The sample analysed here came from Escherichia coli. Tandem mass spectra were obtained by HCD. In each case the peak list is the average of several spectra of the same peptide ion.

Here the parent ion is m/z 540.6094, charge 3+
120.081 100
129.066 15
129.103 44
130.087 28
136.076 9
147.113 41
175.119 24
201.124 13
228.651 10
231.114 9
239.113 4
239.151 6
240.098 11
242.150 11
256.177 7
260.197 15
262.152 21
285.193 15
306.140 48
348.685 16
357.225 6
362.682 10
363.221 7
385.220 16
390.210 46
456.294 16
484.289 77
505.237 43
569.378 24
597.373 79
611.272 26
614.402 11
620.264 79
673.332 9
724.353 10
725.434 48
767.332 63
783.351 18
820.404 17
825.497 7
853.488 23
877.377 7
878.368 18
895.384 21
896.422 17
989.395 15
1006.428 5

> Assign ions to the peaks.
175.119: y1 +R
262.152: y2 +S
390.210: y3 +Q
505.237: y4 +D
620.264: y5 +D
767.332: y6 +F
895.384: y7 +Q
256.177: b2 +VR
385.220: b3 +E
484.289: b4 +V
597.373: b5 +L
725.434: b6 +Q
363.221: b6++
853.488: b7 +Q
877.377: y7-H2O
878.368: y7-NH3
1006.428: y8-NH3
239.151: b2-NH3
120.081: b2-NH3++
357.225: a3
456.294: a4
569.378: a5
825.497: a7
242.150: internal LQ

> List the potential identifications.
VREVLQQFDDQSR, secure, 99%